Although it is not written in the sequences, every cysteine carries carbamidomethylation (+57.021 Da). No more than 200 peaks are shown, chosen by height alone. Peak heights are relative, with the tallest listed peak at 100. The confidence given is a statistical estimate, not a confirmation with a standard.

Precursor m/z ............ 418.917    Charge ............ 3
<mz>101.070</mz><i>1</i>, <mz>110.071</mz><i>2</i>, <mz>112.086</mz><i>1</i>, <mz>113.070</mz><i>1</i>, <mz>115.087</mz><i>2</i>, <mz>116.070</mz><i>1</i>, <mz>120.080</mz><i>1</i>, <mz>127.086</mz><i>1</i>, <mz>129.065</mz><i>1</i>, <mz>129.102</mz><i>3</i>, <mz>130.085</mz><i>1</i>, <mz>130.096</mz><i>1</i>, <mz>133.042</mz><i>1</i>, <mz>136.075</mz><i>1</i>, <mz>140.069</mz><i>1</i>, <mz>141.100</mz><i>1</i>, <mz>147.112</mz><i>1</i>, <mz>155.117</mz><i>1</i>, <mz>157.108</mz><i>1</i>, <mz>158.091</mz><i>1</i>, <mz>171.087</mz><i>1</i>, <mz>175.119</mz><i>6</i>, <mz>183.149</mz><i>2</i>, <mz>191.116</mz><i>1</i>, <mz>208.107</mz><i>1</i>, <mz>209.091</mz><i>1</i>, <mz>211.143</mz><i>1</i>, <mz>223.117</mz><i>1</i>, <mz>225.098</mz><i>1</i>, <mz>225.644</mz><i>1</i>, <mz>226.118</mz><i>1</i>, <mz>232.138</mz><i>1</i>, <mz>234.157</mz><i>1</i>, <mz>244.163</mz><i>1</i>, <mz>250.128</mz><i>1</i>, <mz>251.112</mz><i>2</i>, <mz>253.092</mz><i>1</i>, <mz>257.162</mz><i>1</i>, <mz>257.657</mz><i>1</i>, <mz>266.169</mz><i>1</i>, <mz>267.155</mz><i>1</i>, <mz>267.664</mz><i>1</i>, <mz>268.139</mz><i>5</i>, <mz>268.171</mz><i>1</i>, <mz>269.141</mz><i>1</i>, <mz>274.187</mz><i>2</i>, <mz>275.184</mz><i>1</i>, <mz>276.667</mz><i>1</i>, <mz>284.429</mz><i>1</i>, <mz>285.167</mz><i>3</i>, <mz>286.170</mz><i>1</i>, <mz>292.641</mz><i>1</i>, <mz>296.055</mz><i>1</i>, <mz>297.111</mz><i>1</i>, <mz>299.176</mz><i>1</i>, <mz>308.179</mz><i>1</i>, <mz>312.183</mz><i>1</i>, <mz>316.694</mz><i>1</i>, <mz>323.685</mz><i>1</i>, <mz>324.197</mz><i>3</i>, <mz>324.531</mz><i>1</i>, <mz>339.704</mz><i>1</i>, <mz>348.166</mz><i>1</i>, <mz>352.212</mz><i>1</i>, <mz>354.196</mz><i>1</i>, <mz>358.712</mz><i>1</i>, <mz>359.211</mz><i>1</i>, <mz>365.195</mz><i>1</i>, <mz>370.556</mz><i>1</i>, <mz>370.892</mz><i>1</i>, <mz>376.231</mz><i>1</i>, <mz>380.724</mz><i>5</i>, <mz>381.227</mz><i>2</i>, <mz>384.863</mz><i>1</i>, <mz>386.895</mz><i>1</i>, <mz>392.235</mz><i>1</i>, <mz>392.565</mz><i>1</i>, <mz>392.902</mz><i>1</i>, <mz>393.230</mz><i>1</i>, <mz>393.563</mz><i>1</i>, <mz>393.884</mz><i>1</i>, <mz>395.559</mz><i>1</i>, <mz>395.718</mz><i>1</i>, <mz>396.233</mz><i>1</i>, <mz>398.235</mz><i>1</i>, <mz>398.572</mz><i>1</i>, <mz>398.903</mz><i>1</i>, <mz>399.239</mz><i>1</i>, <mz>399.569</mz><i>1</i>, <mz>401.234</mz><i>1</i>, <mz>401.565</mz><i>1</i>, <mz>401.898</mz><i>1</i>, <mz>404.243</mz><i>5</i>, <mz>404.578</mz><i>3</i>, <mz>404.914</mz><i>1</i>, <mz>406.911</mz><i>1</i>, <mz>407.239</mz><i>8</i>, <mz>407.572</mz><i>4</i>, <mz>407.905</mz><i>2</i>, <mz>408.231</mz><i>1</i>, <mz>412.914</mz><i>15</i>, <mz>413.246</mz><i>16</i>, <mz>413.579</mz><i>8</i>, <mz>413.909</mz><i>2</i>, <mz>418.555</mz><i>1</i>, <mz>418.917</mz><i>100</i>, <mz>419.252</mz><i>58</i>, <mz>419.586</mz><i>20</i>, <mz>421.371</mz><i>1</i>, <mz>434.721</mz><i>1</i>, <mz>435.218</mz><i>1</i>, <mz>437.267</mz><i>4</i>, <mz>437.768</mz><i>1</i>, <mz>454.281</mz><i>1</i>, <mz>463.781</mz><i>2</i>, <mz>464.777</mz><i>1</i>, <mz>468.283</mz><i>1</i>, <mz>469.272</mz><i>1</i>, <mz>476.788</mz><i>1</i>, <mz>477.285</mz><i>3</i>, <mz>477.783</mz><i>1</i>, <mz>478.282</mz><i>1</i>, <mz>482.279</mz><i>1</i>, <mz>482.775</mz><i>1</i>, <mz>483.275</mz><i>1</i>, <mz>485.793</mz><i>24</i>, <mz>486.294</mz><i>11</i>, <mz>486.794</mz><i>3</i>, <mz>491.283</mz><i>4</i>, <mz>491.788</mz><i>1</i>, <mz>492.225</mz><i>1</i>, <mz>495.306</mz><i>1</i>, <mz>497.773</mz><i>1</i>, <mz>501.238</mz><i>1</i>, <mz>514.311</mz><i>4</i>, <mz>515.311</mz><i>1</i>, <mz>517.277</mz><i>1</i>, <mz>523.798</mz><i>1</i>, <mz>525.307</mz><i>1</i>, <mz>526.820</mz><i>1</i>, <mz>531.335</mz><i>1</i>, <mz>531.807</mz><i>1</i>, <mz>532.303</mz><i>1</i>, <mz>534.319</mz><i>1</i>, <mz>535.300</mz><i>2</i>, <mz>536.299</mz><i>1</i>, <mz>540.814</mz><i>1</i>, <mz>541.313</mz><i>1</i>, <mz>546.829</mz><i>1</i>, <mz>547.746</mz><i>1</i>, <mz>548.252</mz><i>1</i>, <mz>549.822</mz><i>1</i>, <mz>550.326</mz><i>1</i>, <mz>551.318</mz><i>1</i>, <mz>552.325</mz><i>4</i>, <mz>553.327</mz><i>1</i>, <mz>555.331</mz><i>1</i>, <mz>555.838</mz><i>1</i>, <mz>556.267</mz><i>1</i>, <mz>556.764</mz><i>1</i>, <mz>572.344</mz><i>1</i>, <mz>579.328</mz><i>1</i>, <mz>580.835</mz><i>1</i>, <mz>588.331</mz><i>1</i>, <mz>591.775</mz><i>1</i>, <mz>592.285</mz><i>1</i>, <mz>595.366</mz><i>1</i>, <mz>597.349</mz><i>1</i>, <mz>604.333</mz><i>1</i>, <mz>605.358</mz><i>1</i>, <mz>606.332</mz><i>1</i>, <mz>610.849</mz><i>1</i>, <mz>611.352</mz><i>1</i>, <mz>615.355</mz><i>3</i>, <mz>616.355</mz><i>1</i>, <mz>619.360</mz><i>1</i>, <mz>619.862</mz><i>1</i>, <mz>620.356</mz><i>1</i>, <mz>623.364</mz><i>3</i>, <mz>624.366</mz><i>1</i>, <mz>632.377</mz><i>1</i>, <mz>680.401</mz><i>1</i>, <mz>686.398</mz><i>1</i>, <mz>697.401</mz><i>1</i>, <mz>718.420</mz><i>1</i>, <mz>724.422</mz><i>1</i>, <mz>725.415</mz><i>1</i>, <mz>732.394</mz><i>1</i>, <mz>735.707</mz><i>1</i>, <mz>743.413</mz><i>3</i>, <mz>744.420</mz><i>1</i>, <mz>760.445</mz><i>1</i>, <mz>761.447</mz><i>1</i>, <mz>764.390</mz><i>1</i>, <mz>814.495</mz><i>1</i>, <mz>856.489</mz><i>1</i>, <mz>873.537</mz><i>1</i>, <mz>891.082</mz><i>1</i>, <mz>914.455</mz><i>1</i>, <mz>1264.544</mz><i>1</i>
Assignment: QRPLGATTRVR (confidence 99%)
Modified residues: none
Chemical formula: C52H95N21O15
Backbone bonds with an ion: 9 of 10
Precursor neutral mass: 1253.729 Da
Interpreted peaks:
a1: 101.070
imm. R-NH3: 112.086
int. GA: 129.065
y1-H2O: 157.108
y1-NH3: 158.091
y1: 175.119
int. PL-CO: 183.149
int. PL: 211.143
y2-NH3: 257.162
y4-NH3²⁺: 257.657
y4²⁺: 266.169
b2-H2O: 267.155
b5-H2O²⁺: 267.664
b2-NH3: 268.139
b2-NH3+i: 269.141
y2: 274.187
b5²⁺: 276.667
b2: 285.167
b2+i: 286.170
y5-NH3²⁺: 308.179
b6²⁺: 312.183
y5²⁺: 316.694
y9³⁺: 324.197
y9³⁺+i: 324.531
y6²⁺: 352.212
b7-NH3²⁺: 354.196
b3-NH3: 365.195
y10³⁺: 376.231
y7²⁺: 380.724
y7²⁺+i: 381.227
p-H2O³⁺: 412.914
p-NH3³⁺: 413.246
p-NH3³⁺+i: 413.579
p³⁺: 418.917
p³⁺+i: 419.252
p³⁺+2i: 419.586
y8²⁺: 437.267
y8²⁺+i: 437.768
y9-H2O²⁺: 476.788
b4-H2O: 477.285
b4-NH3: 478.282
b9-H2O²⁺: 482.279
b9-NH3²⁺: 482.775
b9-NH3²⁺+i: 483.275
y9²⁺: 485.793
y9²⁺+i: 486.294
y9²⁺+2i: 486.794
b9²⁺: 491.283
b9²⁺+i: 491.788
b4: 495.306
y4-NH3: 514.311
y4-NH3+i: 515.311
y4: 531.335
b10-H2O²⁺: 531.807
b5-H2O: 534.319
b5-NH3: 535.300
b5-NH3+i: 536.299
b10²⁺: 540.814
b10²⁺+i: 541.313
b5: 552.325
b5+i: 553.327
y10-NH3²⁺: 555.331
a6: 595.366
b6-H2O: 605.358
b6-NH3: 606.332
y5-NH3: 615.355
y5-NH3+i: 616.355
b6: 623.364
b6+i: 624.366
y5: 632.377
y6-NH3: 686.398
b7: 724.422
y7-NH3: 743.413
y7-NH3+i: 744.420
y7: 760.445
y7+i: 761.447
y8-NH3: 856.489
y8: 873.537

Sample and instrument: Experimental condition: run type: standard. Peptide fragmentation: HCD. No biological sample was used; the peptides were synthesised.